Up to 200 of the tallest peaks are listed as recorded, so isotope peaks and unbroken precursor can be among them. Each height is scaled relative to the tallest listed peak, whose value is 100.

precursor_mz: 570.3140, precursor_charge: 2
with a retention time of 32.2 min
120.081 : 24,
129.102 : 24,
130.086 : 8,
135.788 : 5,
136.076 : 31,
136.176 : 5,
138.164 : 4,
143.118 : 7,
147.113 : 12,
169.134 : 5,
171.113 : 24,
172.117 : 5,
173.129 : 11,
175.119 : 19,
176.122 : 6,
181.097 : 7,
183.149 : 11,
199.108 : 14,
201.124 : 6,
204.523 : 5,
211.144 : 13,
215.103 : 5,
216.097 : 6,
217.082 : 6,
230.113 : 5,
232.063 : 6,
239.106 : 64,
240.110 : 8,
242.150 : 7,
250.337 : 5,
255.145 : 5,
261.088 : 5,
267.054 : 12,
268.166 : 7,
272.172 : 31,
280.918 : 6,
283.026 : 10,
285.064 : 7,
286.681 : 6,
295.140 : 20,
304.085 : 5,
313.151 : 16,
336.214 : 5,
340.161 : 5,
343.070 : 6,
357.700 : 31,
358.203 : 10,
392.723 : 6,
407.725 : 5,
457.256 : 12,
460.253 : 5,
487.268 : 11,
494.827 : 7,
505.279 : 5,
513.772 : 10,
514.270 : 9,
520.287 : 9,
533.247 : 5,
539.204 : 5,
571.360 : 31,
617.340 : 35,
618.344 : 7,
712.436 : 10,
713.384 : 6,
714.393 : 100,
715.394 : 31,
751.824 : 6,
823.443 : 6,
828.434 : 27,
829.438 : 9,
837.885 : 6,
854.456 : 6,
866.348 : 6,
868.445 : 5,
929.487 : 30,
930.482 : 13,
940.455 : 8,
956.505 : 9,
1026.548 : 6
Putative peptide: IPTNPPPTFR
Probability correct: 0.99
Could also be: none
Chemical formula: C53H82N14O14
Monoisotopic mass: 1138.6135 Da
Error: -0.0 ppm
Bonds covered: 7 of 9
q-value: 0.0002
Measured neutral mass: 1138.613 Da
Order taken from the database: P7-F9
Peak labels: 120.081 is imm. F, 175.119 is y1, 176.122 is y1 isotope, 183.149 is a2, 211.144 is b2, 295.140 is internal PTN-H2O, 313.151 is internal PTN, 357.700 is y6++, 358.203 is y6++ isotope, 505.279 is b5-H2O, 513.772 is y9++, 514.270 is y9++ isotope, 520.287 is y4, 617.340 is y5, 618.344 is y5 isotope, 714.393 is y6, 715.394 is y6 isotope, 828.434 is y7, 829.438 is y7 isotope, 929.487 is y8, 930.482 is y8 isotope

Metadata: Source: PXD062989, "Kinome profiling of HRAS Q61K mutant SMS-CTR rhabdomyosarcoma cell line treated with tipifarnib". This one is from Homo sapiens. The protein sample was treated with trypsin for digestion. Setup: Q Exactive HF, HCD.